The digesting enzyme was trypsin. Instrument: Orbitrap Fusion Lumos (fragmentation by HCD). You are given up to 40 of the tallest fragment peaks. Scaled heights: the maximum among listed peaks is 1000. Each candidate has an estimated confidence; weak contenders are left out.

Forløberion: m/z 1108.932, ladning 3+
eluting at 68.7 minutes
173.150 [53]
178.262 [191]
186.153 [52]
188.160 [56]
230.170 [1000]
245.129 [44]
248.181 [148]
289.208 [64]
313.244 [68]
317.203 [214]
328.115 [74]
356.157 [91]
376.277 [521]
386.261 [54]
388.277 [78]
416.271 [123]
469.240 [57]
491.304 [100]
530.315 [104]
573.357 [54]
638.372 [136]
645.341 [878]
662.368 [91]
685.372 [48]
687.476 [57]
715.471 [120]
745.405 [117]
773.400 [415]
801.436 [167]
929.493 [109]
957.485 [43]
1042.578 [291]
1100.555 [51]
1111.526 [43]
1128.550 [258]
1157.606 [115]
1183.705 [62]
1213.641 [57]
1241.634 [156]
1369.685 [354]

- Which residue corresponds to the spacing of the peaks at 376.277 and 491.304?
  Taking the difference yields 115.027, in agreement with aspartate (D), residue mass 115.027.

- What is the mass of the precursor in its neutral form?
  Result 3323.774 Da; calc: (m/z − 1.00728) × 3.

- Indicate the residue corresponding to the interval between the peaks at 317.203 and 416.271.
  The interval measures 99.068 and matches valine (V), residue mass 99.068.

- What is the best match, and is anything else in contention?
  [TMT6plex]-SVNDQPSGNLPFLK[TMT6plex]PDDIQYFDK[TMT6plex]
Certainty: 0.99
Alternatives: nothing close

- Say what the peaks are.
  y1 = 376.277; y2 = 491.304; y3 = 638.372; y4 = 801.436; y5 = 929.493; y6 = 1042.578; y7 = 1157.606; y9 = 1369.685; b1 = 317.203; b2 = 416.271; b3 = 530.315; b4 = 645.341; b5 = 773.400; b7 = 957.485; b9 = 1128.550; b10 = 1241.634; b9-NH3 = 1111.526; a1 = 289.208; a2 = 388.277; a5 = 745.405; a9 = 1100.555; a10 = 1213.641; internal PF = 245.129; internal PDD = 328.115; internal PSGN = 356.157; internal PSGNL = 469.240; internal K[TMT6plex]PDD = 685.372; internal PFLK[TMT6plex] = 715.471; intact tag = 230.170

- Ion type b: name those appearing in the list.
  b1, b2, b3, b4, b5, b7, b9 and b10.

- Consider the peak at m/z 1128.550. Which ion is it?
  Peak at m/z 1128.550, assigned b9: the first 9 residues (SVNDQPSGN), charge 1+.

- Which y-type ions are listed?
  y1, y2, y3, y4, y5, y6, y7 and y9.

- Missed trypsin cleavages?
  No missed cleavages.